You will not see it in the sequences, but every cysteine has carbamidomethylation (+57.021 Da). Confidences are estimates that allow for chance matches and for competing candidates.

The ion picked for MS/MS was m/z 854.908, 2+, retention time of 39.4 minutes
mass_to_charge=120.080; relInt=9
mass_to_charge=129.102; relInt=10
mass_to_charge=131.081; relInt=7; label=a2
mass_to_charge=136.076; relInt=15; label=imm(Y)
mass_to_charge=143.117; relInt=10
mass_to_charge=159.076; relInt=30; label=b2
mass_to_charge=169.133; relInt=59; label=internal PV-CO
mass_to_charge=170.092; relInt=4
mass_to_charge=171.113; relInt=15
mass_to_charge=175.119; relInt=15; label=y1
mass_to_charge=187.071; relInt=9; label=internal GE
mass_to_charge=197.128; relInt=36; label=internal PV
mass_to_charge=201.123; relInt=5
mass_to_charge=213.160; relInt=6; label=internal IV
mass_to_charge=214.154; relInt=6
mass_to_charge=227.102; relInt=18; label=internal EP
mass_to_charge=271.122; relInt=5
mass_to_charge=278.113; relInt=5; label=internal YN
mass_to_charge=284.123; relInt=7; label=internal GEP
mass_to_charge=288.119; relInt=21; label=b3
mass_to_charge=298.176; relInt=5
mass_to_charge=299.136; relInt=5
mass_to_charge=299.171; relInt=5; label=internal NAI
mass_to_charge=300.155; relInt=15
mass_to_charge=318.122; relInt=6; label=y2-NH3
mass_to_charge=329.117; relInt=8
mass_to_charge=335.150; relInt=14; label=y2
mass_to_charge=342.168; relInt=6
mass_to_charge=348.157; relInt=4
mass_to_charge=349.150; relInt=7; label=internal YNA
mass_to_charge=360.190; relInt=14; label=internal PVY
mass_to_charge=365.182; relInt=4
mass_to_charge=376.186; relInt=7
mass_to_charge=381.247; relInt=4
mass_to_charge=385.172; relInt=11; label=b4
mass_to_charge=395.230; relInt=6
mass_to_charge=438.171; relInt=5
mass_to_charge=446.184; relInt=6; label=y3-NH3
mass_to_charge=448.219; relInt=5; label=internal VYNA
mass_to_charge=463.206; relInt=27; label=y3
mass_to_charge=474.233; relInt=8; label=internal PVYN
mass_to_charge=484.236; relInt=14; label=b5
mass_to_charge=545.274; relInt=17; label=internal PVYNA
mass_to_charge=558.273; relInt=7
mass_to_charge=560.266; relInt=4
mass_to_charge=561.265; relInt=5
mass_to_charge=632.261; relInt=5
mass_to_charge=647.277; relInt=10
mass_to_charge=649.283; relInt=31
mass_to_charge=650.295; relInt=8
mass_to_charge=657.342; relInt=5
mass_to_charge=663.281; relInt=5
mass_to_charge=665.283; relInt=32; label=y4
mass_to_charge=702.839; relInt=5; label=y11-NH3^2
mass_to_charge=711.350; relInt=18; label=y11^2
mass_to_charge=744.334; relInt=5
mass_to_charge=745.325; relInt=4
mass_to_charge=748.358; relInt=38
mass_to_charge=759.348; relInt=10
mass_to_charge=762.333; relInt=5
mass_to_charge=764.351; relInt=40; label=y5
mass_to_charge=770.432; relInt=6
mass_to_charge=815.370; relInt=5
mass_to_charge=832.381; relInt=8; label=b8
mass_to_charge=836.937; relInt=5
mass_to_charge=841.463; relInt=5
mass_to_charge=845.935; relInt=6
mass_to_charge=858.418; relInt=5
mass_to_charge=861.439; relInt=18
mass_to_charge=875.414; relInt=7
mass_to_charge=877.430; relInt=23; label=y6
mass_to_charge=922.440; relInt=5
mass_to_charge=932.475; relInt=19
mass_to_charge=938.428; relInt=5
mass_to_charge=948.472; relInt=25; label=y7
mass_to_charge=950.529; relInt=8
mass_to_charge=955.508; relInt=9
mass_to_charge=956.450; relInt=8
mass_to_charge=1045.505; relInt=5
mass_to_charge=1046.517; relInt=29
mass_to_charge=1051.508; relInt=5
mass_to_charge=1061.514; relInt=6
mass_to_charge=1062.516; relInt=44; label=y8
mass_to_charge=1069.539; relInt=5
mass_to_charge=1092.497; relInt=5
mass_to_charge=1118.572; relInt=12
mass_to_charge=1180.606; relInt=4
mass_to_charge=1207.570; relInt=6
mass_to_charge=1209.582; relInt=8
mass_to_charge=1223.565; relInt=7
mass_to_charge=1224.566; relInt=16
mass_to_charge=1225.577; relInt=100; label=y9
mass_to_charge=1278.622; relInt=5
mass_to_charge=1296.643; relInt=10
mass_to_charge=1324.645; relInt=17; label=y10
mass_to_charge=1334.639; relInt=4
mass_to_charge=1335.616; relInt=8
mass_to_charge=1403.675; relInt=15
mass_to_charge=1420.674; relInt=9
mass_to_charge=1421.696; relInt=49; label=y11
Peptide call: TGEPVYNAIVW[Oxidation]QCR
ID confidence: 60%
Precursor neutral mass: 1707.801 Da

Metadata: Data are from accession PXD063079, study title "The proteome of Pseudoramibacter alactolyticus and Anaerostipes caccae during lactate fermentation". Species listed for the study: Anaerostipes caccae and Pseudoramibacter alactolyticus. Conditions of this sample: material: cells; time: mid-exponential phase. The sample was digested using trypsin. Fragmentation by HCD; spectra measured on Q Exactive.